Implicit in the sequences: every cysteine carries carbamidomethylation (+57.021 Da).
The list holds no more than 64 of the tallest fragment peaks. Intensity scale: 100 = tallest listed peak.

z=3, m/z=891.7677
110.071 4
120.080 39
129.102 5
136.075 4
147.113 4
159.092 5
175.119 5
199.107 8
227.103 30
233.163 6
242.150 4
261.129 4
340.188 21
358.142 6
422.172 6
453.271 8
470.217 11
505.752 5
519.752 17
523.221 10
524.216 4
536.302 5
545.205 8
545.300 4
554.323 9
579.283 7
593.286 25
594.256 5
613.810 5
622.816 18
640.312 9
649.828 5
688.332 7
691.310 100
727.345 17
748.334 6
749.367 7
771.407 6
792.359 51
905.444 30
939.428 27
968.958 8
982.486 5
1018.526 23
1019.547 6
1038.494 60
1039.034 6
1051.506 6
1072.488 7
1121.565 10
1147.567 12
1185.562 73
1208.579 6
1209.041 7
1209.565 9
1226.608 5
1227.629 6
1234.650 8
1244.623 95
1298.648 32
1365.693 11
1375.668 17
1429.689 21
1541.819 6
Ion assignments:
immonium H: 110.071
immonium F: 120.080
y(1)-18: 129.102
y(1): 147.113
internal TP: 199.107
internal PE: 227.103
b(2): 261.129
internal PEL: 340.188
internal MPE: 358.142
y(3): 422.172
internal PELL: 453.271
b(8)^2: 470.217
b(9)^2: 519.752
y(4): 523.221
internal PATCD: 545.205
internal PELLT: 554.323
b(10)^2: 593.286
y(5): 594.256
y(11)-18^2: 613.810
y(11)^2: 622.816
b(5): 640.312
b(11)^2: 649.828
y(12)^2: 688.332
y(6): 691.310
b(6): 727.345
y(7): 792.359
y(8): 905.444
b(8): 939.428
y(9): 1018.526
b(9): 1038.494
b(10)-64: 1121.565
y(10): 1147.567
b(10): 1185.562
y(11)-18: 1226.608
b(11)-64: 1234.650
y(11): 1244.623
b(11): 1298.648
b(12)-64: 1365.693
y(12): 1375.668
b(12): 1429.689
Peptide matches:
- LM(+15.99)IHESPDVFIMPELLTPATCDK, probability 99%
PTMs: oxidation on M2
Monoisotopic mass: 2672.2900 Da
Bond coverage: 17 of 22
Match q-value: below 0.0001
From protein: Oxidoreductase, 2OG-Fe(II) oxygenase family protein (TGME49_290920, S8G8I7)
Protein positions: 477-499
Residues whose order the peaks leave open: L1-M2, I3-E5, P7-D8, C21-D22

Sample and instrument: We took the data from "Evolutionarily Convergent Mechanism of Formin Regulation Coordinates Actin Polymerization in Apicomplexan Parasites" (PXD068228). The sample was sourced from Toxoplasma gondii ME49. Recorded for this sample: strain: ME49; extract: in-gel tryptic digest. Proteins were digested with trypsin. MS used: Orbitrap Eclipse.